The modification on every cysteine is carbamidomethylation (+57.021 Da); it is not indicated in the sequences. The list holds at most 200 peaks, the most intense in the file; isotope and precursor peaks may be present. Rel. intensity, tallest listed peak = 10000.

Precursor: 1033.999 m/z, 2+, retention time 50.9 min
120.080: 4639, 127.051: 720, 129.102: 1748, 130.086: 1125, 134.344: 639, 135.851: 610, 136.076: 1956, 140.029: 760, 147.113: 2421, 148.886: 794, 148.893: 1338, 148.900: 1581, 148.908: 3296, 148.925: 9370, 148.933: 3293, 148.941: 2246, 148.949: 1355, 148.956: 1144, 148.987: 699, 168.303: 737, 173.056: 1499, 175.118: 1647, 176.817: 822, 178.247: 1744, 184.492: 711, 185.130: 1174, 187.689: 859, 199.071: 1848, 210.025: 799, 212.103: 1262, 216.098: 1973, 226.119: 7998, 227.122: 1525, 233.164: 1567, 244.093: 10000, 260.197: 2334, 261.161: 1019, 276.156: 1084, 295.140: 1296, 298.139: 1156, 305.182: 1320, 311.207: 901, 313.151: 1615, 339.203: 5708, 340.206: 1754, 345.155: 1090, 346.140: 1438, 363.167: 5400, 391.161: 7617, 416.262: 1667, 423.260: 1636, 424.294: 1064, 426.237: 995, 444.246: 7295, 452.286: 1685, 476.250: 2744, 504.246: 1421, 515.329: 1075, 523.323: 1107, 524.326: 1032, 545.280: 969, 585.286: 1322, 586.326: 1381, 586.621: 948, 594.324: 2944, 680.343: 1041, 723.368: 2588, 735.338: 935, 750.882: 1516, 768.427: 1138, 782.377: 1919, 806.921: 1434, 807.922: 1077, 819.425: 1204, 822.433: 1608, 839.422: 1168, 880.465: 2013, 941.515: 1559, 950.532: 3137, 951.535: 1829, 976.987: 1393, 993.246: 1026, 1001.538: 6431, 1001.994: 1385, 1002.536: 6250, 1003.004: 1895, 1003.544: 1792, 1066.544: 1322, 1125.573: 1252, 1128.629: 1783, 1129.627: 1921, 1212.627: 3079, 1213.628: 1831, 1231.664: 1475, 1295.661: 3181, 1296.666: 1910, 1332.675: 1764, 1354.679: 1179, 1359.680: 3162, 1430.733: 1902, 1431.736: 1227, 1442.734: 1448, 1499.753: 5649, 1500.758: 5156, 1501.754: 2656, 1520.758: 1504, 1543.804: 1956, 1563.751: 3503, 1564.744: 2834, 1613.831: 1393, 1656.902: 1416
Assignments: 147.11 y1 +K, 260.20 y2 +L, 423.26 y3 +Y, 594.32 y5 +GN, 723.37 y6 +E, 822.43 y7 +V, 950.53 y8 +K, 1212.63 y10 +FD, 1563.75 y13 +GFM(ox), 782.38 y13(2+), 173.06 b2 +N(deam)G, 244.09 b3 +A, 391.16 b4 +F, 504.25 b5 +I, 129.10 y1-H2O, 130.09 y1-NH3, 1295.66 y11-CH4SO, 1442.73 y12-CH4SO, 1499.75 y13-CH4SO, 216.10 a3, 363.17 a4, 476.25 a5, 1001.99 precursor-CH4SO(2+), 120.08 imm(F), 136.08 imm(Y), 951.54 y8 13C, 1213.63 y10 13C, 1296.67 y11-CH4SO 13C, 1500.76 y13-CH4SO 13C, 1501.75 y13-CH4SO 13C2, 1564.74 y13 13C
First choice: N(deam)GAFIGFM(ox)FDKVEGNYLK, 95%
Share of listed intensity explained: 39%
Backbone bonds with an ion: 12 of 17
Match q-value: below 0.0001
Precursor neutral mass: 2065.983 Da
Stretches of unproven order: N1-G2, G6-M8, F9-D10, G14-N15

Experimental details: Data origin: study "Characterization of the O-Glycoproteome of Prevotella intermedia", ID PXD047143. This sample is of Prevotella intermedia ATCC 25611 = DSM 20706 origin. Recorded for this sample: strain: ATCC 25611. Cleaved with trypsin. Instrument | Orbitrap Fusion Lumos.